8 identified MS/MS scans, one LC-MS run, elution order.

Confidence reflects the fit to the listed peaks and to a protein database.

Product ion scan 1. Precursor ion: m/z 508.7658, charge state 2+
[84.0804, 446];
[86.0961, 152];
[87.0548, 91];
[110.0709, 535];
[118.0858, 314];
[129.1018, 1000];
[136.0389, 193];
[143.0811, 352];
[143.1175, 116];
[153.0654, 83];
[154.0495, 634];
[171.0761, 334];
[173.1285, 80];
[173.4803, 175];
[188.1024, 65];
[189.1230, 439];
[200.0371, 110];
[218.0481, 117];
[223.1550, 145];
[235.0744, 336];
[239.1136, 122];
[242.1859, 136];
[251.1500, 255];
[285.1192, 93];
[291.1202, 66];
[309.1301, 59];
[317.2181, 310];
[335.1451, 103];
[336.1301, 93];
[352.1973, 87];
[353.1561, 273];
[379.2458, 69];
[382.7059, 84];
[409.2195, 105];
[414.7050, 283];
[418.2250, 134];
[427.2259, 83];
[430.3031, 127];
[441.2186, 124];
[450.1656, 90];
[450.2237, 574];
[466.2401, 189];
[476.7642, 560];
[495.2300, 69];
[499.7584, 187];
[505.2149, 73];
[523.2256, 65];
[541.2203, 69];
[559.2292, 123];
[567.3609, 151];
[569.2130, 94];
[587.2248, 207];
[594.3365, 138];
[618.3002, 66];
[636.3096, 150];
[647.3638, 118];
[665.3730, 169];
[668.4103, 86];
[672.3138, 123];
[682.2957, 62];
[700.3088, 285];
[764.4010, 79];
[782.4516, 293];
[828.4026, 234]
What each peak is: 118.0858 is y1; 189.1230 is y2; 317.2181 is y3; 430.3031 is y4; 567.3609 is y5; 668.4103 is y6; 782.4516 is y7; 235.0744 is b2; 450.1656 is b4; 587.2248 is b5; 700.3088 is b6; 828.4026 is b7; 414.7050 is b7²⁺; 450.2237 is b8²⁺; 171.0761 is b2-CH4SO; 285.1192 is b3-CH4SO; 523.2256 is b5-CH4SO; 569.2130 is b5-H2O; 636.3096 is b6-CH4SO; 682.2957 is b6-H2O; 764.4010 is b7-CH4SO; 441.2186 is b8-H2O²⁺; 559.2292 is a5; 672.3138 is a6; 476.7642 is parent-CH4SO²⁺; 499.7584 is parent-H2O²⁺; 335.1451 is internal NTH-H2O; 352.1973 is internal THL; 353.1561 is internal NTH; 379.2458 is internal HLK; 466.2401 is internal NTHL; 84.0804 is imm K-NH3; 86.0961 is imm L/I; 87.0548 is imm N; 110.0709 is imm H
Top candidate: SM[Oxidation]NTHLKAV - confident
PTMs: oxidation on M2
Source protein: Small nuclear ribonucleoprotein Sm D1 (SNRPD1, P62314)
Observed mass: 1015.517 Da

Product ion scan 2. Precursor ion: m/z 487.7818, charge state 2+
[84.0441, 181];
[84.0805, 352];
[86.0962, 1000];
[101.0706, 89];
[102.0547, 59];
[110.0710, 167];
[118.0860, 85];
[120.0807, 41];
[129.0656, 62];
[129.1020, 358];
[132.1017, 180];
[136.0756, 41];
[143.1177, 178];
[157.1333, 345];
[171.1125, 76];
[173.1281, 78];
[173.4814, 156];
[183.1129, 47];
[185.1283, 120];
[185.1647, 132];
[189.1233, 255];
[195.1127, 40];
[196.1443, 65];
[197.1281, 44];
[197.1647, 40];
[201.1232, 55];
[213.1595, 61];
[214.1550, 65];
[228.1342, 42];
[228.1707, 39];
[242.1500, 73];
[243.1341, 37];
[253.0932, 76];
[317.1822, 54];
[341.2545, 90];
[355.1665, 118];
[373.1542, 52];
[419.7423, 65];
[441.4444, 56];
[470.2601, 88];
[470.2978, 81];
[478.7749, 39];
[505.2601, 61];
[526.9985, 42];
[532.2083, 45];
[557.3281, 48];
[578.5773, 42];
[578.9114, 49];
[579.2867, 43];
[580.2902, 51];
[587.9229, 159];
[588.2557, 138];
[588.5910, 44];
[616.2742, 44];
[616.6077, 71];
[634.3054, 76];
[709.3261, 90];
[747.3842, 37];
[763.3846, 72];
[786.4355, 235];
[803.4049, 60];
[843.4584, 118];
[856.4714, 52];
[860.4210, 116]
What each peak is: 132.1017 is y1; 189.1233 is y2; 317.1822 is y3; 505.2601 is y5; 634.3054 is y6; 747.3842 is y7; 228.1707 is b2; 341.2545 is b3; 470.2978 is b4; 557.3281 is b5; 786.4355 is b7; 843.4584 is b8; 171.1125 is y2-H2O; 478.7749 is parent-H2O²⁺; 84.0441 is imm E-H2O; 84.0805 is imm K-NH3; 86.0962 is imm L/I; 101.0706 is imm Q; 102.0547 is imm E
Top candidate: KVIESTQGL - confident
PTMs: none
Source protein: Spectrin beta chain, non-erythrocytic 2 (SPTBN2, O15020)
Observed mass: 973.549 Da

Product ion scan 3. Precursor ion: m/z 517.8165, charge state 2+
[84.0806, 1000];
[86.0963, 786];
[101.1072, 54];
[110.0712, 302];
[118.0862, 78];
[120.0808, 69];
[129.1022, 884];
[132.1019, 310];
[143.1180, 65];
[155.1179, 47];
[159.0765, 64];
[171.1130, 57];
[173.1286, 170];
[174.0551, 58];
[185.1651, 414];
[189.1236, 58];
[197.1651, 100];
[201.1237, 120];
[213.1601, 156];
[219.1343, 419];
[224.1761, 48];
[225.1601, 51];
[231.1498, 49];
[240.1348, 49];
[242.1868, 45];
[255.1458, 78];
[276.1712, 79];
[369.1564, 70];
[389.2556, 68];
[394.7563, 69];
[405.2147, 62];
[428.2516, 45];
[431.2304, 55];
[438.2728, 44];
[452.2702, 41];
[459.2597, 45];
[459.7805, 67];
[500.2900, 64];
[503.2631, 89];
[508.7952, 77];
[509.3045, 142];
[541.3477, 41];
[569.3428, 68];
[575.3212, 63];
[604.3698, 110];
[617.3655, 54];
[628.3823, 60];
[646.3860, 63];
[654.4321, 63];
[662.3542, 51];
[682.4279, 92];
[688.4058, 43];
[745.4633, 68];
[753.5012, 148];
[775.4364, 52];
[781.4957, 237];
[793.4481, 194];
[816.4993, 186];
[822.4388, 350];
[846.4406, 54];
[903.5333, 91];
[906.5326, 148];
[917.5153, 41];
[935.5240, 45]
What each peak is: 132.1019 is y1; 219.1343 is y2; 793.4481 is y7; 906.5326 is y8; 242.1868 is b2; 389.2556 is b3; 745.4633 is b6; 816.4993 is b7; 903.5333 is b8; 452.2702 is b8²⁺; 201.1237 is y2-H2O; 775.4364 is y7-H2O; 224.1761 is b2-H2O; 225.1601 is b2-NH3; 628.3823 is b5-H2O; 101.1072 is a1; 509.3045 is parent-NH3²⁺; 405.2147 is internal FKE; 428.2516 is internal KEVA; 84.0806 is imm K-NH3; 86.0963 is imm L/I; 120.0808 is imm F
Top candidate: KLFKEVASL - confident
PTMs: none
Source protein: Kinetochore-associated protein 1 (KNTC1, P50748)
Observed mass: 1033.618 Da

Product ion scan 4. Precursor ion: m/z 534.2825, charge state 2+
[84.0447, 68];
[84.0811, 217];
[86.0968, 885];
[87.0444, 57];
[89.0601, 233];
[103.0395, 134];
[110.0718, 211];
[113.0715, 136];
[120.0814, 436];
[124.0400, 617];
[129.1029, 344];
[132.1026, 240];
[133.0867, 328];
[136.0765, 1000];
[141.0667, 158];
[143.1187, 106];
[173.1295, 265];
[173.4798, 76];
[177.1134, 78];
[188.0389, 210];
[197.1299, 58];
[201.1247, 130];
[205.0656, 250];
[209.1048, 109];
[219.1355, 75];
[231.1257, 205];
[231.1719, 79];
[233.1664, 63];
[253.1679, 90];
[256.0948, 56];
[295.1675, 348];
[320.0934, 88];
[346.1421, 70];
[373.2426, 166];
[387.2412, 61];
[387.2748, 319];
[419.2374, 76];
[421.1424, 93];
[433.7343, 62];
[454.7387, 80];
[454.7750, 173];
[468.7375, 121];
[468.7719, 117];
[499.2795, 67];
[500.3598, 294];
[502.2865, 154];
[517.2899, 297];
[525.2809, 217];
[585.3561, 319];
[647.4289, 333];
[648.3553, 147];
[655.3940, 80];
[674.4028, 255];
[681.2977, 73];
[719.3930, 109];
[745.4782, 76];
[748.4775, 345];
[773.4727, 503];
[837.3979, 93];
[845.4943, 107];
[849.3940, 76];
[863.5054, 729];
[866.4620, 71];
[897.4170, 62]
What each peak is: 132.1026 is y1; 231.1719 is y2; 387.2748 is y3; 500.3598 is y4; 647.4289 is y5; 748.4775 is y6; 863.5054 is y7; 205.0656 is b2; 320.0934 is b3; 421.1424 is b4; 681.2977 is b6; 837.3979 is b7; 468.7375 is b8²⁺; 845.4943 is y7-H2O; 141.0667 is b2-CH4SO; 256.0948 is b3-CH4SO; 502.2865 is parent-CH4SO²⁺; 525.2809 is parent-H2O²⁺; 86.0968 is imm L/I; 120.0814 is imm F
Top candidate: GM[Oxidation]DTFIRVL - confident
PTMs: oxidation on M2
Source protein: Protein virilizer homolog (VIRMA, Q69YN4)
Observed mass: 1066.550 Da

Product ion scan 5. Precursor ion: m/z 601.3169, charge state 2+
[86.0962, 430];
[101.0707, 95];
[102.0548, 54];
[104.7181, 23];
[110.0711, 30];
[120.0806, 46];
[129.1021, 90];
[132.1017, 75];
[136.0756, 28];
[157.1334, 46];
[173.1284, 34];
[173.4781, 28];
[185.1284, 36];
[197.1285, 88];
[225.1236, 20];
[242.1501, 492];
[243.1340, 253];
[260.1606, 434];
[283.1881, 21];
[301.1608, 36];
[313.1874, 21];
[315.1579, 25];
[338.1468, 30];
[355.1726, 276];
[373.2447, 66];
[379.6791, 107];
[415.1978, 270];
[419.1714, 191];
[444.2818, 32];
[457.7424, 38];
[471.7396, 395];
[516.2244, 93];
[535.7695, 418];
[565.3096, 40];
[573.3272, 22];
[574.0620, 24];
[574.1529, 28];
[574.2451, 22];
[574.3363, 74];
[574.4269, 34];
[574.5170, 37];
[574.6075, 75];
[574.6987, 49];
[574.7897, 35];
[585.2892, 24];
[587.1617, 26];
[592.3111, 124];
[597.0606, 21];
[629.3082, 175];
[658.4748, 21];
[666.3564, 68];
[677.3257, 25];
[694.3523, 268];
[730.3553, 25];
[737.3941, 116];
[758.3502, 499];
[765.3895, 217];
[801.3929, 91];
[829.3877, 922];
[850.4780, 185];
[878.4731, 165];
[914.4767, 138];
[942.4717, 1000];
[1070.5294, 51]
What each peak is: 132.1017 is y1; 260.1606 is y2; 373.2447 is y3; 444.2818 is y4; 573.3272 is y5; 419.1714 is b3; 516.2244 is b4; 629.3082 is b5; 315.1579 is b5²⁺; 758.3502 is b6; 379.6791 is b6²⁺; 829.3877 is b7; 415.1978 is b7²⁺; 942.4717 is b8; 471.7396 is b8²⁺; 1070.5294 is b9; 535.7695 is b9²⁺; 242.1501 is y2-H2O; 243.1340 is y2-NH3; 355.1726 is b3-CH4SO; 565.3096 is b5-CH4SO; 694.3523 is b6-CH4SO; 765.3895 is b7-CH4SO; 878.4731 is b8-CH4SO; 730.3553 is a6; 801.3929 is a7; 914.4767 is a8; 592.3111 is parent-H2O²⁺; 157.1334 is internal AI-CO; 185.1284 is internal AI; 313.1874 is internal AIQ; 86.0962 is imm L/I; 101.0707 is imm Q; 102.0548 is imm E
Top candidate: RM[Oxidation]DPLEAIQL - confident
PTMs: oxidation on M2
Source protein: Testis-specific Y-encoded-like protein 1 (TSPYL1, Q9H0U9)
Observed mass: 1200.619 Da

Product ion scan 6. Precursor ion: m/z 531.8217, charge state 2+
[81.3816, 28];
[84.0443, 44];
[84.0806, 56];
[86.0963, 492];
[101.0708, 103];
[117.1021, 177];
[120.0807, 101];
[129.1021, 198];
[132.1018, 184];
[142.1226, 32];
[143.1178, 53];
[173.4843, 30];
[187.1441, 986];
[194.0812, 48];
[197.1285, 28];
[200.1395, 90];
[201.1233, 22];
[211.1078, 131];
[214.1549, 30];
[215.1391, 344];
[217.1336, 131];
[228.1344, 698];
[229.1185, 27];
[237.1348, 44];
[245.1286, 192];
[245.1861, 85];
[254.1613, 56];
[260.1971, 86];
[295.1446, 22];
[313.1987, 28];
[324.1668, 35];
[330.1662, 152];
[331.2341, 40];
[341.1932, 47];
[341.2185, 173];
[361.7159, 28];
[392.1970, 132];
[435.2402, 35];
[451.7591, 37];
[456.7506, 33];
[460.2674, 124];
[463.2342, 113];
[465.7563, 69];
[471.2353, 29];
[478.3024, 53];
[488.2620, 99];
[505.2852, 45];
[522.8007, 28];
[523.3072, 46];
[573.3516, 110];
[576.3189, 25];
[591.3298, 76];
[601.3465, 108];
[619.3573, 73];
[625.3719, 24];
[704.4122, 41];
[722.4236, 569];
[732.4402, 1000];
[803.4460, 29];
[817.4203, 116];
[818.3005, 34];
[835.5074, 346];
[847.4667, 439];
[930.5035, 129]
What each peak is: 132.1018 is y1; 260.1971 is y2; 331.2341 is y3; 478.3024 is y4; 625.3719 is y5; 722.4236 is y6; 361.7159 is y6²⁺; 835.5074 is y7; 228.1344 is b2; 341.2185 is b3; 803.4460 is b7; 211.1078 is b2-NH3; 200.1395 is a2; 523.3072 is parent-NH3²⁺; 392.1970 is internal PFF; 463.2342 is internal PFFA; 591.3298 is internal PFFAK; 84.0443 is imm Q-NH3; 84.0806 is imm K-NH3; 86.0963 is imm L/I; 101.0708 is imm Q; 120.0807 is imm F
Top candidate: VQIPFFAKL - confident
PTMs: none
Source protein: Dihydropyrimidine dehydrogenase [NADP(+)] (DPYD, Q12882)
Observed mass: 1061.629 Da
Likely interfering peptide: TLDPRSFLL, charge 2, m/z 531.30; its peaks: 215.1391 is b2; 245.1861 is y2; 330.1662 is b3; 732.4402 is y6; 817.4203 is b7; 847.4667 is y7; 930.5035 is b8

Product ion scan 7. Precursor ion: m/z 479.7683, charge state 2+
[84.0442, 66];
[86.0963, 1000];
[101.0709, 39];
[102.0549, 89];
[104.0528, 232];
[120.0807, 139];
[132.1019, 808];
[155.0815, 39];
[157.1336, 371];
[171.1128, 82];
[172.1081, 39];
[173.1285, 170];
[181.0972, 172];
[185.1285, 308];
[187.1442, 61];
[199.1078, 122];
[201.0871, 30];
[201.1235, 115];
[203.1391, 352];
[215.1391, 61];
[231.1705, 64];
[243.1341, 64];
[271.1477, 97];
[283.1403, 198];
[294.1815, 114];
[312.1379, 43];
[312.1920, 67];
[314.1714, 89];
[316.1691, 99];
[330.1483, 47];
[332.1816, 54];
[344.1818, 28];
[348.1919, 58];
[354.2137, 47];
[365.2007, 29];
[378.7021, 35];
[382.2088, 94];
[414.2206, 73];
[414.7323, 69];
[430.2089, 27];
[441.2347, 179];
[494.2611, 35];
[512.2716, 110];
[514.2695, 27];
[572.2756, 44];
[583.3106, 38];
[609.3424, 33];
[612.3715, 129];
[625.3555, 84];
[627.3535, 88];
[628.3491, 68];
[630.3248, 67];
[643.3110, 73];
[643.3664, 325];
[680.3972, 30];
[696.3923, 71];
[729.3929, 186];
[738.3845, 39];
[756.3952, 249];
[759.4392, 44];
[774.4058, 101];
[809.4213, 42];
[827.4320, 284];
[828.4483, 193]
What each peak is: 132.1019 is y1; 203.1391 is y2; 332.1816 is y3; 643.3664 is y6; 774.4058 is y7; 185.1285 is b2; 316.1691 is b3; 514.2695 is b5; 627.3535 is b6; 756.3952 is b7; 827.4320 is b8; 314.1714 is y3-H2O; 625.3555 is y6-H2O; 609.3424 is b6-H2O; 738.3845 is b7-H2O; 809.4213 is b8-H2O; 157.1336 is a2; 171.1128 is internal PT-CO; 181.0972 is internal PT-H2O; 187.1442 is internal TL-CO; 199.1078 is internal PT; 201.0871 is internal EA; 215.1391 is internal TL; 243.1341 is internal LE; 294.1815 is internal PTL-H2O; 312.1379 is internal MPT-H2O; 312.1920 is internal PTL; 330.1483 is internal MPT; 344.1818 is internal TLE; 441.2347 is internal PTLE; 512.2716 is internal PTLEA; 84.0442 is imm E-H2O; 86.0963 is imm L/I; 102.0549 is imm E; 104.0528 is imm M
Top candidate: ALMPTLEAL - confident
PTMs: none
Observed mass: 957.522 Da
Likely interfering peptide: SLFPGQVVI, charge 2, m/z 480.28; its peaks: 201.1235 is b2; 231.1705 is y2; 348.1919 is b3; 612.3715 is y6; 630.3248 is b6; 729.3929 is b7; 759.4392 is y7

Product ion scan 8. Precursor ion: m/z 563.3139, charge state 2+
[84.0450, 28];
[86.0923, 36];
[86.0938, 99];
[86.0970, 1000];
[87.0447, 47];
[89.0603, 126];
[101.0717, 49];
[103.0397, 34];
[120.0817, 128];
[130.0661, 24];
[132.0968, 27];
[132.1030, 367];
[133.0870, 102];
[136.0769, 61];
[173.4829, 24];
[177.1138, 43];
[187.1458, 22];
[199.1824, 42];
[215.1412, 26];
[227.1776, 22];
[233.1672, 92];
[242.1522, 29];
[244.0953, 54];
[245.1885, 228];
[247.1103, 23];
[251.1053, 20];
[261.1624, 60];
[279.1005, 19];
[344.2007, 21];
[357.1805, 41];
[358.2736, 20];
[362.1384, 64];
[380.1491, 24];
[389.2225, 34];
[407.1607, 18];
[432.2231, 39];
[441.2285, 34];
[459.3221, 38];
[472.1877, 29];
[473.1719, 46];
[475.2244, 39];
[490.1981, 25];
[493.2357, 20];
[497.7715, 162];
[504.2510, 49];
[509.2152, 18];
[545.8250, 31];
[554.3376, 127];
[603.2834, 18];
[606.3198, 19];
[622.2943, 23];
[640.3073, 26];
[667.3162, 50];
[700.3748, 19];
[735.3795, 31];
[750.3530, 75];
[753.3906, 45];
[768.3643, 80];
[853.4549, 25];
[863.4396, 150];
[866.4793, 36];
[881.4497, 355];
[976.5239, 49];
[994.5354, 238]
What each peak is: 132.1030 is y1; 245.1885 is y2; 358.2736 is y3; 459.3221 is y4; 261.1624 is b2; 389.2225 is b3; 504.2510 is b4; 667.3162 is b5; 768.3643 is b6; 881.4497 is b7; 994.5354 is b8; 227.1776 is y2-H2O; 750.3530 is b6-H2O; 863.4396 is b7-H2O; 976.5239 is b8-H2O; 233.1672 is a2; 853.4549 is a7; 187.1458 is internal TL-CO; 215.1412 is internal TL; 242.1522 is internal LQ; 244.0953 is internal QD; 251.1053 is internal DY-CO; 279.1005 is internal DY; 357.1805 is internal LQD; 362.1384 is internal DYT-H2O; 380.1491 is internal DYT; 407.1607 is internal QDY; 493.2357 is internal DYTL; 84.0450 is imm Q-NH3; 86.0970 is imm L/I; 101.0717 is imm Q; 120.0817 is imm F; 136.0769 is imm Y
Top candidate: FLQDYTLLI - confident
PTMs: none
Source protein: SUMO-activating enzyme subunit 2 (UBA2, Q9UBT2)
Observed mass: 1124.613 Da

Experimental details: Origin (species): Homo sapiens. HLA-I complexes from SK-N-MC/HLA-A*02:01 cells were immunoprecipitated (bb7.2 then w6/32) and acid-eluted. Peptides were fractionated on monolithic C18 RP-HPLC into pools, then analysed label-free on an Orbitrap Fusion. The sample: run type: fraction series; strain: SK-N-MC expressing HLA-A*02:01; material: cells; health: Ewing sarcoma; treatment: interferon gamma; dose: 100 IU/mL; time: 24 h; extract: HLA class I peptides (bb7.2 immunoprecipitation); fraction: 1. No digest: the peptides were measured without adding a protease. MS instrument: Orbitrap Fusion | fragmentation: HCD.